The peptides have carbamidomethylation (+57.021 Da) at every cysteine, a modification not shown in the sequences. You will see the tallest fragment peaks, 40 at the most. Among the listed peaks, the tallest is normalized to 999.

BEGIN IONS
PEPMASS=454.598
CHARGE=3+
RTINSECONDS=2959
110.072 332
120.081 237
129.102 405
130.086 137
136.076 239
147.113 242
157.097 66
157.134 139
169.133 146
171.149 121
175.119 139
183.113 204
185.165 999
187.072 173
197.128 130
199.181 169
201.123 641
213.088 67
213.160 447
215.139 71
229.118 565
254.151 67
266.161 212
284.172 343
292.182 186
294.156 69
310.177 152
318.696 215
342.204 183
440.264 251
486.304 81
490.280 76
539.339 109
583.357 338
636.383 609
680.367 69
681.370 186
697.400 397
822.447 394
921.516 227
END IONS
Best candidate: IVEVVGEPVGVHK (confidence 99%)
Formula: C62H104N16O18
Monoisotopic mass: 1360.7715 Da
From protein: K Homology domain-containing protein (A0A3Q7EN49)
Protein positions: 808-820
Precursor neutral mass: 1360.772 Da
Marked peaks: 185.165 -> a2+, 201.123 -> VE-CO internal, 636.383 -> y6+, 229.118 -> VE internal, 213.160 -> b2+, 129.102 -> y1-H2O+, 822.447 -> y8+, 284.172 -> y2+, 110.072 -> H immonium, 440.264 -> y4+, 147.113 -> y1+, 921.516 -> y9+, 318.696 -> y6++, 266.161 -> y2-H2O+, 342.204 -> b3+, 187.072 -> GE internal, 169.133 -> PV-CO internal, 130.086 -> y1-NH3+, 197.128 -> PV internal, 490.280 -> PVGVH internal, 294.156 -> GVH internal, 254.151 -> PVG internal, 157.097 -> VG internal

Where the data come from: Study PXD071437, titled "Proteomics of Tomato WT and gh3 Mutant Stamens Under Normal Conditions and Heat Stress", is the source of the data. The sample was obtained from Solanum lycopersicum. Sample details: strain: Micro-Tom; material: stamens from 10 mm floral buds. The protein sample was treated with trypsin for digestion. Instrument: Q Exactive.